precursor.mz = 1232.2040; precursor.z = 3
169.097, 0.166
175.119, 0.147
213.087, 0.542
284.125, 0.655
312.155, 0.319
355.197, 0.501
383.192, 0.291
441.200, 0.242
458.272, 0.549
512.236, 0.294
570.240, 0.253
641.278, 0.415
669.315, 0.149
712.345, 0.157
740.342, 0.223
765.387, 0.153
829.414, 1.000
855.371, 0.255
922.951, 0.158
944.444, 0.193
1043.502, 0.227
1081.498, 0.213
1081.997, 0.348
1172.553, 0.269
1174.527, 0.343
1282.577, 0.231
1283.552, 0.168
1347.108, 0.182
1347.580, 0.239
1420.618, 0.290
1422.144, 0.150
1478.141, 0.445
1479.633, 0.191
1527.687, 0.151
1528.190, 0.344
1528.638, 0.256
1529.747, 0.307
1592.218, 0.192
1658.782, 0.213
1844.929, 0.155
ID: APDVEEVDFETDADSDDSVEGTAKEVDGANEPVSR
Estimated confidence: 0.99
Mods: none
Formula: C151H232N40O68
Monoisotopic mass: 3693.5926 Da
Backbone bonds with an ion: 20 of 34
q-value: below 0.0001
Protein: HemY domain protein (SPO3851, Q5LLS0)
Position in protein: 459-493
Species: Ruegeria pomeroyi
Precursor neutral mass: 3693.590 Da
Order taken from the database: A1-P2, T11-D12, A13-D14, S15-D17, S18-V19, G21-K24, G28-E31, P32-S34
Labelled peaks: 169.10 is b2; 175.12 is y1; 213.09 is int. PD; 284.13 is b3; 312.16 is int. PDV; 355.20 is a4; 383.19 is b4; 441.20 is int. PDVE; 458.27 is y4; 512.24 is b5; 570.24 is int. PDVEE; 641.28 is b6; 740.34 is b7; 765.39 is y15^2; 829.41 is y8; 855.37 is b8; 922.95 is y18^2; 944.44 is y9; 1043.50 is y10; 1081.50 is y21^2; 1082.00 is y21^2 M+1; 1172.55 is y11; 1174.53 is y23^2; 1282.58 is y25^2; 1347.11 is y26^2; 1347.58 is b12; 1420.62 is y27^2; 1478.14 is y28^2; 1527.69 is y29^2; 1528.19 is y29^2 M+1; 1529.75 is y15; 1592.22 is y30^2; 1658.78 is y16; 1844.93 is y18

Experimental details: Species in the dataset: Alteromonas macleodii and Ruegeria pomeroyi DSS-3. Conditions of this sample: strain: DSS-3; material: cells; medium: acetate. Peptides were generated by digestion with trypsin. Acquisition instrument: Orbitrap Fusion.